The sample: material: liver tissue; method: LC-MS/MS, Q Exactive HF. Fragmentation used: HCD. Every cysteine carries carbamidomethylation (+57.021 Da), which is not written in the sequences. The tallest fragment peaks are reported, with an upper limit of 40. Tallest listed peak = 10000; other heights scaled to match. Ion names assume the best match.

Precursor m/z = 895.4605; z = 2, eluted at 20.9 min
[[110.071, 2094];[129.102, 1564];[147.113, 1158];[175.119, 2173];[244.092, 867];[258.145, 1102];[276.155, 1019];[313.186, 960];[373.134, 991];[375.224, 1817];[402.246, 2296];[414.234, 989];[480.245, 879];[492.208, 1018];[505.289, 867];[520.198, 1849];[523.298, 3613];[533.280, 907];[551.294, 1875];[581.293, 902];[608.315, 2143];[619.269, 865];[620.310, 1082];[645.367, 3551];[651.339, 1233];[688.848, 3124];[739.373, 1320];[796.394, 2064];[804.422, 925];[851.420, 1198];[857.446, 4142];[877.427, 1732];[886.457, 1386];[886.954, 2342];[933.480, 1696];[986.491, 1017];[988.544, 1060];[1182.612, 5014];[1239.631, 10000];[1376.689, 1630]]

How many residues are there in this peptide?
A total of 16 residues.

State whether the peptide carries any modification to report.
None to report.

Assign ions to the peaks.
110.071 is immonium H | 175.119 is y1 | 313.186 is b3 | 402.246 is y3 | 414.234 is b4 | 523.298 is a5 | 533.280 is b5-H2O | 551.294 is b5 | 608.315 is b6 | 645.367 is y5 | 688.848 is y12++ | 739.373 is y13++ | 796.394 is y14++ | 857.446 is y7 | 886.457 is p-H2O++ | 886.954 is p-NH3++ | 933.480 is b9 | 986.491 is y8 | 1182.612 is y10 | 1239.631 is y11 | 1376.689 is y12

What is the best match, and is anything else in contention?
1. VVNTHGPVEPDKDNIR	0.99